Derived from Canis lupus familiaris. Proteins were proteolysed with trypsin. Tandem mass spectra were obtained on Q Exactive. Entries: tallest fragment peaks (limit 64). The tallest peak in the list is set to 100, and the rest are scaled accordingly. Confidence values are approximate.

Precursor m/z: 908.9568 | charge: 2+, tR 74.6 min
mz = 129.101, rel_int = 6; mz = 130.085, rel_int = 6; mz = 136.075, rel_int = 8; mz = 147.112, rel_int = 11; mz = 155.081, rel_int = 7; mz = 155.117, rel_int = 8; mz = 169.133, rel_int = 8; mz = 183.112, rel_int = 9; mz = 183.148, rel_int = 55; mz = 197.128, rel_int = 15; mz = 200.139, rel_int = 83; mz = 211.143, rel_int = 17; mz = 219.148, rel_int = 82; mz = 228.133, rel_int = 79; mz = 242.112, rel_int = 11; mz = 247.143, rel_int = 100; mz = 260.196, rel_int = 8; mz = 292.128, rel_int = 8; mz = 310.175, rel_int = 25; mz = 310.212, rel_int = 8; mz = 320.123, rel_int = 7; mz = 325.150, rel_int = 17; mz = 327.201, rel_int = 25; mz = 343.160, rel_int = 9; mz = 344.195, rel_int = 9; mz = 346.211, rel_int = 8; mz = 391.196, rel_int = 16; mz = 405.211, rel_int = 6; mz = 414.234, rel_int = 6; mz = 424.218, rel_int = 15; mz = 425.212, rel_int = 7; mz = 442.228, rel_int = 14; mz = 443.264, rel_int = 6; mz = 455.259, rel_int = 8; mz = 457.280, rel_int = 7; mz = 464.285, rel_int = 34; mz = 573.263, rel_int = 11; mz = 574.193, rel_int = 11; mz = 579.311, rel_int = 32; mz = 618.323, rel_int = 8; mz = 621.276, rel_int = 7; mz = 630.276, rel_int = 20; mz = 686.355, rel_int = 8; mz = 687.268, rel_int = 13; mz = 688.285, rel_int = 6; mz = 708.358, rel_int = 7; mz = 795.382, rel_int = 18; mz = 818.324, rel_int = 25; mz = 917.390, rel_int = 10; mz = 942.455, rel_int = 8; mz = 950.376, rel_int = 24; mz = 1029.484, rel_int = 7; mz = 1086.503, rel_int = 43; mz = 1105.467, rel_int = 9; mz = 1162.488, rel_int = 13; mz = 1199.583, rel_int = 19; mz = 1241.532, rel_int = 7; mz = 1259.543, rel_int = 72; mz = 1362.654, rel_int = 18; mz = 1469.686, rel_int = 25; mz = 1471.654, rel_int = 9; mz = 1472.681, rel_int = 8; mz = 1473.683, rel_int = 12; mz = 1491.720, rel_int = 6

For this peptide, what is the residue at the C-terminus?
K, that is, lysine.

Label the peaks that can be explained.
y1-H2O (129.10), y1-NH3 (130.09), imm. Y (136.08), y1 (147.11), a2 (200.14), b2 (228.13), y2 (260.20), internal GSF (292.13), b3-NH3 (310.18), internal N(+0.98)GF (320.12), b3 (327.20), internal VQY (391.20), internal QYL (405.21), b4 (455.26), y4 (464.29), y5 (579.31), b5 (618.32), y6 (708.36), y7 (795.38), y8 (942.46), y9 (1029.48), y10 (1086.50), y11 (1199.58), y12 (1362.65), y13-NH3 (1473.68)

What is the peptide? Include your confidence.
* NIVQYLGSFSEN(+0.98)GFIK (prob. 99%)

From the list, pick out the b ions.
b2, b3, b4 and b5.

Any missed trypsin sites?
No, none.

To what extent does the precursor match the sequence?
We calculate m/z 908.9594, so the error is -2.9 ppm.